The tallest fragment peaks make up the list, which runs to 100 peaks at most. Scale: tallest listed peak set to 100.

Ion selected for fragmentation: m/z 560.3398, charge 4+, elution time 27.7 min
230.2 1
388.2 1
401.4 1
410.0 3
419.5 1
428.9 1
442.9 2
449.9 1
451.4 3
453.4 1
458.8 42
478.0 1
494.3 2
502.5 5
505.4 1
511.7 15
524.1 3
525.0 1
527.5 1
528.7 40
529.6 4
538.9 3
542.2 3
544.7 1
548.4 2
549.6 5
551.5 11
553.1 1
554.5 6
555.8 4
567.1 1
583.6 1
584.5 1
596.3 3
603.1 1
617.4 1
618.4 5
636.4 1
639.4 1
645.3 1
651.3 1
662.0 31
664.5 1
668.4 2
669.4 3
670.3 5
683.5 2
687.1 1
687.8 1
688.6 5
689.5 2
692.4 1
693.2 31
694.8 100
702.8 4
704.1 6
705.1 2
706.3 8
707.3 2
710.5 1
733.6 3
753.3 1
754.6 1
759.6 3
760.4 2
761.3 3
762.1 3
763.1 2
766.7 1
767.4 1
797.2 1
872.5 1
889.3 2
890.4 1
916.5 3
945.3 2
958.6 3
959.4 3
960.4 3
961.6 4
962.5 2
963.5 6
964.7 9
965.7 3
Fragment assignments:
mz,ion
451.4,y1+ +K[TMTpro]
706.3,y4+ +PSA
618.4,y6++ +PK[TMTpro]
662.0,y7++ +S
916.5,b6+
458.8,b6++
502.5,b7++ +S
511.7,b9+++ +PK[TMTpro]
707.3,y4+ M+1
Best match: [TMTpro]-RPATADSPK[TMTpro]PSAK[TMTpro], 0.95
Modified residues: a TMTpro tag on the N-terminus, a TMTpro tag on K9 and a TMTpro tag on K13; Elemental formula: C80[13C]21H171N21[15N]6O28; Calculated monoisotopic mass: 2237.3314 Da; Mass error: -0.6 ppm; Bond coverage: 4 of 12; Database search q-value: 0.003; From protein: Protein ENL (MLLT1, Q03111); Protein's organism: Homo sapiens; Observed mass: 2237.330 Da

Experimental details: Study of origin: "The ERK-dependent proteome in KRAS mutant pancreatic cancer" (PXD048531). Sample species: Homo sapiens. Recorded for this sample: material: cultured cells; health: pancreatic ductal adenocarcinoma (KRAS mutant); extract: total peptides (global proteome); multiplexed conditions: SCH772984 1 uM vs vehicle (DMSO), 1 h and 24 h; fraction: 16. Digested with trypsin. Measured on Orbitrap Fusion Lumos (CID). Fragment tolerance: 0.5 m/z.